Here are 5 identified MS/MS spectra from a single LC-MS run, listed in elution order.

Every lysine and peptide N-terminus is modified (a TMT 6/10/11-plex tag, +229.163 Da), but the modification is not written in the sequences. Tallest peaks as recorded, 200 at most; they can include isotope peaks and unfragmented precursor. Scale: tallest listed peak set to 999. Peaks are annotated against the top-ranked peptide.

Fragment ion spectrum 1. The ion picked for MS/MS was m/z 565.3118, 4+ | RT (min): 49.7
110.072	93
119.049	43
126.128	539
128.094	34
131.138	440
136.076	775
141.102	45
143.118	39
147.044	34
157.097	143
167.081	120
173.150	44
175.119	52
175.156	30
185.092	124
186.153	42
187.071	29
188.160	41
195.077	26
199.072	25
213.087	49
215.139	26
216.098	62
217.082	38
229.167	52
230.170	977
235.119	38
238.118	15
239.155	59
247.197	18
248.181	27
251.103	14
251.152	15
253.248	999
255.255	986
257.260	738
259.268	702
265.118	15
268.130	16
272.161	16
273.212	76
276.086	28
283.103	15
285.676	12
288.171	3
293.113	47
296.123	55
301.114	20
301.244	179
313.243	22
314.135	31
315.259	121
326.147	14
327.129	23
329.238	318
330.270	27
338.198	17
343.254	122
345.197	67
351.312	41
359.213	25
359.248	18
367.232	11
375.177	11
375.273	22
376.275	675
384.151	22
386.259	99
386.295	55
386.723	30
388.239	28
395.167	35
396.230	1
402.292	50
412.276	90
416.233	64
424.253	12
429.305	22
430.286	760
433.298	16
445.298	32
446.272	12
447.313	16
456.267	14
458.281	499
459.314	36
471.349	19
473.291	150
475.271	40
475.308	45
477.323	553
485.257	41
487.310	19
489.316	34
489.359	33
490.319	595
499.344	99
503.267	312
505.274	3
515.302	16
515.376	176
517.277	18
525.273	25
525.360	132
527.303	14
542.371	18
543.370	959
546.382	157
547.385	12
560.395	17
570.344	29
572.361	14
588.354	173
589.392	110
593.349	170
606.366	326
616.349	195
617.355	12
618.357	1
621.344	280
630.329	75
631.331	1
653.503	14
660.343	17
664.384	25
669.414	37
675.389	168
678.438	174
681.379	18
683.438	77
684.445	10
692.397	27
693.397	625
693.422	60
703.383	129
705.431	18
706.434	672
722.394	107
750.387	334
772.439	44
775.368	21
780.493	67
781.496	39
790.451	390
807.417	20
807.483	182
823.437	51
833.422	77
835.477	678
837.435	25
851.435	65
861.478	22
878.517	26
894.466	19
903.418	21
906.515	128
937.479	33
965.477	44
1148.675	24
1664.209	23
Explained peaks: 376.28 is y1 | 489.36 is y2 | 546.38 is y3 | 683.44 is y4 | 780.49 is y5 | 345.20 is b1 | 416.23 is b2 | 503.27 is b3 | 616.35 is b4 | 359.25 is y1-17 | 471.35 is y2-18 | 703.38 is y11-17^2+ | 485.26 is b3-18 | 388.24 is a2 | 475.27 is a3 | 588.35 is a4 | 110.07 is Imm-H | 136.08 is Imm-Y | 230.17 is intact tag | 126.13 is reporter | 131.14 is reporter | 547.39 is y3 M+1 | 617.36 is b4 M+1 | 618.36 is b4 M+2 | 684.45 is y4 M+1 | 781.50 is y5 M+1
Peptide candidates:
* DASLYGLGENTQPHGIK, 90%
Share of listed intensity explained: 24%
Bonds covered: 9 of 16
Protein: NAD(P)H-dependent D-xylose reductase (XR) (KIW84_022454, A0A9D4YCJ8)
Order not fixed by the main ion series: Y5-Q12
Another precursor seems to contribute: VTLYEAPSETK [z=3] - 430.29 is b2 | 477.32 is y2 | 543.37 is b3 | 606.37 is y3 | 693.40 is y4 | 706.43 is b4 | 790.45 is y5 | 835.48 is b5 | 906.52 is b6

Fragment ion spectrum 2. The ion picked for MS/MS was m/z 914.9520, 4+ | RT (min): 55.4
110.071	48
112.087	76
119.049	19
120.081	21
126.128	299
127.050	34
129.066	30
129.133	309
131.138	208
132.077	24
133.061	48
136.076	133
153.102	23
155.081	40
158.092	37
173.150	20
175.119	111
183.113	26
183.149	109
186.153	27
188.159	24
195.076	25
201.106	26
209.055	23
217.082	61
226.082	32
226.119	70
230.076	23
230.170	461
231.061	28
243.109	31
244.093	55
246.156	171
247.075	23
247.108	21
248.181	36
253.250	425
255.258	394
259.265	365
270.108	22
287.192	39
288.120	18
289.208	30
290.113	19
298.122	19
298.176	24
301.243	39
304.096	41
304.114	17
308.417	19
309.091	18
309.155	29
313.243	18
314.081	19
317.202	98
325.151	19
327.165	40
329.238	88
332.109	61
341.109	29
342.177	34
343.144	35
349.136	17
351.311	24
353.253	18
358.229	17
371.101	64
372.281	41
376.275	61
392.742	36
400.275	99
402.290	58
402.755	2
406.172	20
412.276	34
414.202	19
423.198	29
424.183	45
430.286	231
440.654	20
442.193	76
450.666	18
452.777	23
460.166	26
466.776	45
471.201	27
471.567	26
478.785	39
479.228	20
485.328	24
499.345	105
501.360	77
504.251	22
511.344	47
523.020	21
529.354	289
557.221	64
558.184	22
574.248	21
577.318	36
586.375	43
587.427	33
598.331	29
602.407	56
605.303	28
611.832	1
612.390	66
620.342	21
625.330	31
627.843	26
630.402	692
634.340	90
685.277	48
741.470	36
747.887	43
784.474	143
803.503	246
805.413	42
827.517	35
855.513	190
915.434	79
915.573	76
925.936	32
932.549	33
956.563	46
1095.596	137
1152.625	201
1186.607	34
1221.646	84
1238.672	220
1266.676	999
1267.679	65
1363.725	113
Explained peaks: 175.12 is y1 | 587.43 is b1 | 803.50 is b3 | 932.55 is b4 | 466.78 is b4^2+ | 1095.60 is b5 | 1152.63 is b6 | 1266.68 is b7 | 1363.73 is b8 | 158.09 is y1-17 | 625.33 is b7-17^2+ | 1238.67 is a7 | 270.11 is int(TGE-18) | 288.12 is int(TGE) | 298.18 is int(PIS) | 342.18 is int(NQV) | 112.09 is Imm-R-17 | 136.08 is Imm-Y | 230.17 is intact tag | 126.13 is reporter | 129.13 is reporter | 131.14 is reporter | 1267.68 is b7 M+1
Peptide candidates:
* KTDEYGNPM(+15.99)NQVDQYGNPISGGGGLTGEAGR, 90%
Share of listed intensity explained: 36%
Bonds covered: 8 of 30
Protein: Dehydrin DHN2 (DHN2, P28640)
Order not fixed by the main ion series: T2-D3, M9-G30

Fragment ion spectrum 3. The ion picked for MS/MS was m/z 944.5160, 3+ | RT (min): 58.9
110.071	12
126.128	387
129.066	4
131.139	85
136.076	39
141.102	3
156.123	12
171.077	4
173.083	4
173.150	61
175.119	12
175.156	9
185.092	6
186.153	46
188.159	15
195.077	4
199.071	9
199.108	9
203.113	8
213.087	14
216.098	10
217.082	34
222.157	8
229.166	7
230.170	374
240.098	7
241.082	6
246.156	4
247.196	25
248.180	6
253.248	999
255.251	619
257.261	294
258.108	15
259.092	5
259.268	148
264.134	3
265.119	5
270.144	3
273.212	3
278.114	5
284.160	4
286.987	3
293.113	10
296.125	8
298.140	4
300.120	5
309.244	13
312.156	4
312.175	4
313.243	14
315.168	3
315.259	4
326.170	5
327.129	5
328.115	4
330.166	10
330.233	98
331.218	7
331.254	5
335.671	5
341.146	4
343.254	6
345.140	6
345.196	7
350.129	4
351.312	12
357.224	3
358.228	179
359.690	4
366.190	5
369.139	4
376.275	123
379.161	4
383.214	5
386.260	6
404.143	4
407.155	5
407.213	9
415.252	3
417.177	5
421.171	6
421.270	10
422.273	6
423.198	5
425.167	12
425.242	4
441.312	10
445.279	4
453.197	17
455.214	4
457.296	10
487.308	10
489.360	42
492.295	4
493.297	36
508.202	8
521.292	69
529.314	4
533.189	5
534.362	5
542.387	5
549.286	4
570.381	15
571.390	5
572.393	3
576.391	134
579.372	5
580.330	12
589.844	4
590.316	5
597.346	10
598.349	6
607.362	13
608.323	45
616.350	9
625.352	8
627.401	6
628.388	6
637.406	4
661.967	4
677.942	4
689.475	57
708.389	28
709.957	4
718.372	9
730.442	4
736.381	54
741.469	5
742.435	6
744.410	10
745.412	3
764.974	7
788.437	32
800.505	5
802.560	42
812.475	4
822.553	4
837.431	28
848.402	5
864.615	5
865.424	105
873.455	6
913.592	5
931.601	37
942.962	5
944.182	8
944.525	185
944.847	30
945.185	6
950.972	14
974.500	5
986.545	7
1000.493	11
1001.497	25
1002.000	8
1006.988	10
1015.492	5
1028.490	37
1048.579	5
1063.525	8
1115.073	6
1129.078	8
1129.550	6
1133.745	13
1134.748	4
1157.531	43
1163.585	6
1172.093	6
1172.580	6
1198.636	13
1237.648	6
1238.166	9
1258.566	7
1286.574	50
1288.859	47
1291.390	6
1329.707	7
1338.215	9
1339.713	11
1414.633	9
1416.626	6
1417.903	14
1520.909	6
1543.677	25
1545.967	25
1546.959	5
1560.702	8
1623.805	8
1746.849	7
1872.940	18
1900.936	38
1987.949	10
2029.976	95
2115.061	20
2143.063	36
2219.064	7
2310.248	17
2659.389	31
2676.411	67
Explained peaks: 376.28 is y1 | 489.36 is y2 | 576.39 is y3 | 689.48 is y4 | 802.56 is y5 | 931.60 is y6 | 1288.86 is y7 | 1417.90 is y8 | 1545.97 is y9 | 1048.58 is y13^2+ | 1237.65 is y16^2+ | 358.23 is b1 | 521.29 is b2 | 608.32 is b3 | 736.38 is b4 | 865.42 is b5 | 1028.49 is b6 | 1157.53 is b7 | 1286.57 is b8 | 1414.63 is b9 | 1543.68 is b10 | 1900.94 is b11 | 950.97 is b11^2+ | 2029.98 is b12 | 1015.49 is b12^2+ | 2143.06 is b13 | 1172.09 is b15^2+ | 913.59 is y6-18 | 457.30 is y6-18^2+ | 764.97 is y9-17^2+ | 590.32 is b3-18 | 718.37 is b4-18 | 848.40 is b5-17 | 1063.53 is b13-17^2+ | 1163.59 is b15-17^2+ | 330.23 is a1 | 493.30 is a2 | 580.33 is a3 | 708.39 is a4 | 837.43 is a5 | 1000.49 is a6 | 1872.94 is a11 | 2115.06 is a13 | 327.13 is int(SQE-18) | 345.14 is int(SQE) | 379.16 is int(YSQ) | 421.17 is int(QEY) | 508.20 is int(YSQE) | 616.35 is int(EKE) | 744.41 is int(EQEK) | 136.08 is Imm-Y | 230.17 is intact tag | 126.13 is reporter | 131.14 is reporter | 745.41 is int(EQEK) M+1 | 1546.96 is y9 M+1
Peptide candidates:
* QYSQEYEEQEKELISLK, 99%
Share of listed intensity explained: 43%
Bonds covered: 16 of 16
Protein: 60S ribosomal protein L7-4 (KIW84_076895, A0A9D4VZF6)
Order not fixed by the main ion series: none

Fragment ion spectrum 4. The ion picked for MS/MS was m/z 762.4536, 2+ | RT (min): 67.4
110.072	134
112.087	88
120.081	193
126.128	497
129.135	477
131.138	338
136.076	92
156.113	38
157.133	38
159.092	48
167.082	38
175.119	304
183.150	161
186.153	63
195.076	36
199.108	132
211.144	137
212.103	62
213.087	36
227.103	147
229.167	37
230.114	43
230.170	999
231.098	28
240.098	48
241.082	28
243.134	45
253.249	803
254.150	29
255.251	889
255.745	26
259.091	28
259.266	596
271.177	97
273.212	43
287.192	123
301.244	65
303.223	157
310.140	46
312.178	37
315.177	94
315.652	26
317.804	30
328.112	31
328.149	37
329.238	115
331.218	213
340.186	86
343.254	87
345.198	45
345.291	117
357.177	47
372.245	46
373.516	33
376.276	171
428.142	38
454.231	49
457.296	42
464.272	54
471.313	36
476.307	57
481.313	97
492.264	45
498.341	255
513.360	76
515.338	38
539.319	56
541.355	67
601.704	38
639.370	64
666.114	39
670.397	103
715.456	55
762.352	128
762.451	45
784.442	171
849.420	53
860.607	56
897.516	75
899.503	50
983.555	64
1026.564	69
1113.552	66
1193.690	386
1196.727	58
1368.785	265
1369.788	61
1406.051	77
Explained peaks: 175.12 is y1 | 498.34 is y4 | 983.56 is y8 | 1193.69 is y10 | 331.22 is b1 | 541.36 is b3 | 670.40 is b4 | 784.44 is b5 | 897.52 is b6 | 1026.56 is b7 | 271.18 is y2-17 | 481.31 is y4-17 | 303.22 is a1 | 513.36 is a3 | 762.45 is precursor^2+ | 340.19 is int(PLE) | 357.18 is int(LEN) | 454.23 is int(PLEN) | 112.09 is Imm-R-17 | 230.17 is intact tag | 126.13 is reporter | 129.14 is reporter | 131.14 is reporter
Peptide candidates:
* TPLENLEPILR, 99%
Share of listed intensity explained: 42%
Bonds covered: 7 of 10
Protein: Protein ROOT HAIR DEFECTIVE 3 homolog (KIW84_014648, A0A9D5GZD3)
Order not fixed by the main ion series: P2-L3, P8-L10

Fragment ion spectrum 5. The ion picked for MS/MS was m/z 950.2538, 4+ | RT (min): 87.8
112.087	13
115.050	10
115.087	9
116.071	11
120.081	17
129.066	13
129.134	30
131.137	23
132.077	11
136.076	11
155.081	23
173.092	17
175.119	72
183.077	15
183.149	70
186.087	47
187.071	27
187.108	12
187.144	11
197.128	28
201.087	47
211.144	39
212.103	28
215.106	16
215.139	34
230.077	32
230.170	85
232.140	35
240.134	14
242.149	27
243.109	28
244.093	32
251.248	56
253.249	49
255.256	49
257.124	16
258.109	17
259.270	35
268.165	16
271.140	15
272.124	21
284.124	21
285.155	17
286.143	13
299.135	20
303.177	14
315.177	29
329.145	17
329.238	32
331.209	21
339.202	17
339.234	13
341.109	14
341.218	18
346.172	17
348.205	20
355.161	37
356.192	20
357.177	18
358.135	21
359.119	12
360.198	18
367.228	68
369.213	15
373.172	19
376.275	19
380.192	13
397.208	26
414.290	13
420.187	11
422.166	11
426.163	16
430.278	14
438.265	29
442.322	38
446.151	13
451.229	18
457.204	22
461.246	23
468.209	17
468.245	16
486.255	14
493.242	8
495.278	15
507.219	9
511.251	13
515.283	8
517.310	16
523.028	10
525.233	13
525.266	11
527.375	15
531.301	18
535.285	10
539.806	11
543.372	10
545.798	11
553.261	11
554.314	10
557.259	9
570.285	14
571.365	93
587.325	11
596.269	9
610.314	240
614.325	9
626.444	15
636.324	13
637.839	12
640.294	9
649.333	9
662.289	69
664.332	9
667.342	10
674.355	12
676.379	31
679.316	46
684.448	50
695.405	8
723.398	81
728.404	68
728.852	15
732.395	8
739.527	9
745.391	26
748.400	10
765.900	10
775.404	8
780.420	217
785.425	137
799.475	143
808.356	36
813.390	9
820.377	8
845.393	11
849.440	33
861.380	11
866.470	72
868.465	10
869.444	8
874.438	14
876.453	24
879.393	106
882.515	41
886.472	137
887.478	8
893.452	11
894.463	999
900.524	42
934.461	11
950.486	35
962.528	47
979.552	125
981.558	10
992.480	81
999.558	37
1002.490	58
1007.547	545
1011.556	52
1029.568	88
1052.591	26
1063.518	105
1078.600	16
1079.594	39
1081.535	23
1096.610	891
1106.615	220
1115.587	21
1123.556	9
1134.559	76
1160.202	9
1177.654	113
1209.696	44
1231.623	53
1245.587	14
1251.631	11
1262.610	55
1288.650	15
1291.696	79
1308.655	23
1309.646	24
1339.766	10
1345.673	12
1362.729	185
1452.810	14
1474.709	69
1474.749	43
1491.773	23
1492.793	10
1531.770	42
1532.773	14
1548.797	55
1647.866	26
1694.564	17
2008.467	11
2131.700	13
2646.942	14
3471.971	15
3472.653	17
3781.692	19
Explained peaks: 175.12 is y1 | 232.14 is y2 | 331.21 is y3 | 430.28 is y4 | 517.31 is y5 | 728.40 is y7 | 785.43 is y8 | 886.47 is y9 | 999.56 is y10 | 1096.61 is y11 | 1209.70 is y12 | 367.23 is b1 | 438.27 is b2 | 610.31 is b4 | 723.40 is b5 | 780.42 is b6 | 894.46 is b7 | 1007.55 is b8 | 1106.62 is b9 | 1177.65 is b10 | 1291.70 is b11 | 1362.73 is b12 | 1491.77 is b13 | 1548.80 is b14 | 1647.87 is b15 | 614.33 is y6-17 | 356.19 is y7-17^2+ | 868.47 is y9-18 | 869.44 is y9-17 | 1078.60 is y11-18 | 539.81 is y11-18^2+ | 775.40 is y15-17^2+ | 876.45 is b7-18 | 637.84 is b11-17^2+ | 1474.75 is b13-17 | 1531.77 is b14-17 | 765.90 is b14-18^2+ | 339.23 is a1 | 695.41 is a5 | 866.47 is a7 | 979.55 is a8 | 129.07 is int(AG) | 155.08 is int(GP) | 173.09 is int(AT) | 183.08 is int(AE-18) | 183.15 is int(IP-28) | 186.09 is int(AN) | 187.07 is int(EG) | 187.11 is int(SV) | 187.14 is int(TI-28) | 197.13 is int(TI-18) | 201.09 is int(AE) | 211.14 is int(IP) | 212.10 is int(PN) | 215.14 is int(TI) | 230.08 is int(DN) | 242.15 is int(QI) | 243.11 is int(NQ) | 244.09 is int(AGD) | 257.12 is int(ANA) | 258.11 is int(AEG) | 272.12 is int(AEA) | 285.16 is int(LGN) | 299.14 is int(PNS) | 329.15 is int(VDN) | 339.20 is int(QIP) | 357.18 is int(AGDL) | 358.14 is int(DNQ) | 369.21 is int(PLTG) | 373.17 is int(AEAT) | 457.20 is int(VDNQ) | 112.09 is Imm-R-17 | 230.17 is intact tag | 129.13 is reporter | 131.14 is reporter | 887.48 is y9 M+1 | 1532.77 is b14-17 M+1
Peptide candidates:
* HAGDLGNIVANAEGVAEATIVDNQIPLTGPNSVVGR, 99%
Share of listed intensity explained: 65%
Bonds covered: 25 of 35
Order not fixed by the main ion series: G3-D4, A16-Q24, P30-N31

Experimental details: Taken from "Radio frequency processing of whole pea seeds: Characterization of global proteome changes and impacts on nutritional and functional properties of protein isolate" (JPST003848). This one is from Lathyrus oleraceus subsp. oleraceus. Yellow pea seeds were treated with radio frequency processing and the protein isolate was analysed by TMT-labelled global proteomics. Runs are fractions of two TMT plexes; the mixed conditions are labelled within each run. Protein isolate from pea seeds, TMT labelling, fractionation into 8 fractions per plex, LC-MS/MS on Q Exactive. The sample: material: seed protein isolate. Cleaved with trypsin. The peptides were measured on Q Exactive.